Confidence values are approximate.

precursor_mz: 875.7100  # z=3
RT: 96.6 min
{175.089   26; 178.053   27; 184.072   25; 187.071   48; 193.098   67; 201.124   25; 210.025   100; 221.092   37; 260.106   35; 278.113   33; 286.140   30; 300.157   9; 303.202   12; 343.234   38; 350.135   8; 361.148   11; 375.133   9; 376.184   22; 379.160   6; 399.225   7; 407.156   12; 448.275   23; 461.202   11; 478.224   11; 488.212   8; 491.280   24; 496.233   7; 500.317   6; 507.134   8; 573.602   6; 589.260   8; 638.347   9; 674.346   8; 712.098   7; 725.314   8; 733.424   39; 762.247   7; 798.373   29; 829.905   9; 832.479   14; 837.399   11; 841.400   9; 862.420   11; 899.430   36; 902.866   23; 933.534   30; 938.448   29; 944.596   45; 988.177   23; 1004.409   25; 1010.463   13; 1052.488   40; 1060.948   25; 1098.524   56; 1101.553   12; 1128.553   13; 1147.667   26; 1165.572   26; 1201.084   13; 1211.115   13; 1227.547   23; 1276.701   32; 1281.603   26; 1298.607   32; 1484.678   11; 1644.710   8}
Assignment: GYGEVLTTC[Carbamidomethyl]C[Carbamidomethyl]GEAEAQTC[Carbamidomethyl]FDTKK - 99%
Modifications: carbamidomethylation on C9, carbamidomethylation on C10 and carbamidomethylation on C18
Formula: C108H169N29O41S3
Theoretical neutral mass: 2624.1193 Da
Precursor error: -4.2 ppm
Bonds covered: 13 of 22
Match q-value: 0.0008
Measured neutral mass: 2624.108 Da
Residues whose order the peaks leave open: G1-Y2, V5-T8, G11-E12, A15-Q16, D20-K23
Explained peaks: 491.280 y4 | 638.347 y5 | 798.373 y6 | 899.430 y7 | 1098.524 y9 | 1227.547 y10 | 1298.607 y11 | 1484.678 y13 | 1644.710 y14 | 902.866 y15++ | 221.092 b2 | 278.113 b3 | 407.156 b4 | 1010.463 y8-NH3 | 260.106 b3-H2O | 488.212 b5-H2O | 193.098 a2 | 379.160 a4 | 286.140 internal-GEV | 350.135 internal-YGE | 399.225 internal-GEVL | 507.134 internal-C[Carbamidomethyl]C[Carbamidomethyl]GE

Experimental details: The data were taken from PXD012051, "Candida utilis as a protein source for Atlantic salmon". Sample organism: Salmo salar. Sample details: material: blood plasma. Protease: trypsin. The instrument used was Q Exactive.